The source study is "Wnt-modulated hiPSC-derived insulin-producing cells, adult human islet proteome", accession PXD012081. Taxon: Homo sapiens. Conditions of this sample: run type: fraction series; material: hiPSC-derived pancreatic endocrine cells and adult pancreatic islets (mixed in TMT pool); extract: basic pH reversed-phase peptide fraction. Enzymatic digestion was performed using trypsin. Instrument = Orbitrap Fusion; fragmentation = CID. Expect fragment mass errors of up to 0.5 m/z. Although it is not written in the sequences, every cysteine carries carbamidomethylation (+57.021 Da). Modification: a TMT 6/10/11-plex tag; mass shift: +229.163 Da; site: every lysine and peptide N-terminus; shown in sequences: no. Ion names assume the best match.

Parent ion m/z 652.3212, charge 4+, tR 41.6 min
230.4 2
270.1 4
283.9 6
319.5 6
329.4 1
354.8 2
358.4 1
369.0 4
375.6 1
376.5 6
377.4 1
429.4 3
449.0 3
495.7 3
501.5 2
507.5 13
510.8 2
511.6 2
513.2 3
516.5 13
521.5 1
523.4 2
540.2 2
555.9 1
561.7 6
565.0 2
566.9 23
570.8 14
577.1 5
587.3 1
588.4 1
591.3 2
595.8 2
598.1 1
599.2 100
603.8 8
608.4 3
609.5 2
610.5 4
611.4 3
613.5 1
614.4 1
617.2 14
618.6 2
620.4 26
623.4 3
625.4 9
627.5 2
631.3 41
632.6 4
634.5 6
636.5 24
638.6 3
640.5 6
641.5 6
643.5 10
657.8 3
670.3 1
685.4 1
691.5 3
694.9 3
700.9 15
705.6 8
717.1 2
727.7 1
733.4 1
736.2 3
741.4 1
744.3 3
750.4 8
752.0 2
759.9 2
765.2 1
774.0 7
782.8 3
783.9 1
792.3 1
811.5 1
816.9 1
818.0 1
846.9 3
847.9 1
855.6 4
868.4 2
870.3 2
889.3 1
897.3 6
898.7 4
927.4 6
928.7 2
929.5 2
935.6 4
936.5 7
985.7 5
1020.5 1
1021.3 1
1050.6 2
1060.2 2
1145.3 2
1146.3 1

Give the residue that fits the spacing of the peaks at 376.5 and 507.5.
The separation is 131.0, consistent with methionine (M) at residue mass 131.0.

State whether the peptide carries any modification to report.
No modification to report.

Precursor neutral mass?
M = (m/z − 1.00728) × 4 = 2605.256 Da.

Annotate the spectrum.
376.5: y1 +K, 507.5: y2 +M, 636.5: y3 +E, 750.4: y4 +N, 599.2: y7(2+) +HYF, 985.7: y13(2+), 429.4: b2 +QA, 577.1: b8(2+), 641.5: b9(2+) +E, 705.6: b10(2+) +Q, 774.0: b11(2+) +H, 516.5: b11(3+), 855.6: b12(2+) +Y, 570.8: b12(3+), 700.9: b15(3+) +FNE, 620.4: b4-NH3, 377.4: y1 isotope

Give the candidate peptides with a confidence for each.
  QAHAVCQQEQHYFNEMK: 0.99

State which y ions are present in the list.
y1, y2, y3, y4, y7 and y13.

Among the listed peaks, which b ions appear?
b2, b8, b9, b10, b11, b12 and b15.

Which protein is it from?
A-kinase anchor protein 9 (AKAP9, Q99996), residues 1476 to 1492.

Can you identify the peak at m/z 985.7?
That's y13(2+) at m/z 985.7, in other words the last 13 residues (VCQQEQHYFNEMK), charge 2+.